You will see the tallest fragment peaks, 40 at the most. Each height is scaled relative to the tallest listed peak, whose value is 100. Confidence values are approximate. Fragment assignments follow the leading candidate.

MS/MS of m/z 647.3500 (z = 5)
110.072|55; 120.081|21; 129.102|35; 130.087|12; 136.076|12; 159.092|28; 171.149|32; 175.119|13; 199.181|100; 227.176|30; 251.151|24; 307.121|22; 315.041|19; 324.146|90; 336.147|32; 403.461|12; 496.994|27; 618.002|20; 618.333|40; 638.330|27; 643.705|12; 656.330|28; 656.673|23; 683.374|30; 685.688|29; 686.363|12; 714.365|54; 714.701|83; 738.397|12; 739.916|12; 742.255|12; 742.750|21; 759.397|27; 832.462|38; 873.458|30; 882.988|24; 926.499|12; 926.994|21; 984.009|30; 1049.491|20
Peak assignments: y1 +R = 175.119; y11(2+) = 683.374; y12(2+) +L = 739.916; y14(2+) +GQ = 832.462; y15(2+) +T = 882.988; y16(2+) +S = 926.499; y16(3+) = 618.002; y17(2+) +D = 984.009; y19(3+) +SS = 714.365; b7 = 738.397; imm H = 110.072; y16(3+) 13C = 618.333; y19(3+) 13C = 714.701; y16(2+) 13C = 926.994
Candidates:
  RAGDQPLKIISSDSTGQLHLLMVNETRPR: 90%
Calculated monoisotopic mass: 3231.7146 Da | Precursor mass error: -0.3 ppm | Protein match: Diphthine methyltransferase (DPH7, Q9BTV6) | Residues: 156-184 | Taxon: Homo sapiens | Measured neutral mass: 3231.714 Da | Residues whose order the peaks leave open: R1-L7, K8-I10, G16-Q17, H19-P28

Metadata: In terms of species, the sample is from Homo sapiens. Ion dissociation was performed by HCD.